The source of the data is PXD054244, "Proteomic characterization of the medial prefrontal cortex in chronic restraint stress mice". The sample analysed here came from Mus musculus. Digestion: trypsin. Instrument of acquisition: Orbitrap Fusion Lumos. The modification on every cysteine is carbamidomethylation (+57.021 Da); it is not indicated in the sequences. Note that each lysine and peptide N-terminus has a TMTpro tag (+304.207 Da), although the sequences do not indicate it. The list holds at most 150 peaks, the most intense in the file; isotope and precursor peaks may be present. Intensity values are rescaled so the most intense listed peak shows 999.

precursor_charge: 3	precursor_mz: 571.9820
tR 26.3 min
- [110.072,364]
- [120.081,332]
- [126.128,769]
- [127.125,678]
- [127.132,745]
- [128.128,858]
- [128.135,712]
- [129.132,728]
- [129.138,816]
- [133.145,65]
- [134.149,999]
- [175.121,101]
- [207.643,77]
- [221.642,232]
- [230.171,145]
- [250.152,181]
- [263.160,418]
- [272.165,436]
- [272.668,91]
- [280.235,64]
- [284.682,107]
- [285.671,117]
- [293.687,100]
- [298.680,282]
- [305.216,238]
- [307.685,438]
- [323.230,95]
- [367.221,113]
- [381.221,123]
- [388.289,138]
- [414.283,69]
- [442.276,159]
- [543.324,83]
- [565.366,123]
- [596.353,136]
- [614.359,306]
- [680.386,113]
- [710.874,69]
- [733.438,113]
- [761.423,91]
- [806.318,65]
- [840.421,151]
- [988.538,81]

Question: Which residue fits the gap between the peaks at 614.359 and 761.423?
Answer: Delta = 147.064; match: phenylalanine (F) (residue mass 147.068).

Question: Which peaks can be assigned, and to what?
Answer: 134.149 (reporter ion), 128.128 (reporter ion), 129.138 (reporter ion), 126.128 (reporter ion), 127.132 (reporter ion), 129.132 (reporter ion), 128.135 (reporter ion), 127.125 (reporter ion), 307.685 (b3++), 272.165 (b2++), 263.160 (b2-H2O++), 110.072 (imm(H)), 120.081 (imm(F)), 614.359 (b3+), 298.680 (b3-H2O++), 305.216 (cleaved tag), 221.642 (b1++), 442.276 (b1+), 840.421 (y4+), 596.353 (b3-H2O+), 381.221 (b4++), 565.366 (y2+), 680.386 (y3+), 733.438 (a4+), 761.423 (b4+), 272.668 (b2++ iso1), 543.324 (b2+), 414.283 (a1+), 133.145 (reporter ion)

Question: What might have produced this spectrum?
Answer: HTAFICDKN [99%]

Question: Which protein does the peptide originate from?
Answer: Phosphopantothenate--cysteine ligase (Ppcs, Q8VDG5), residues 303 to 311.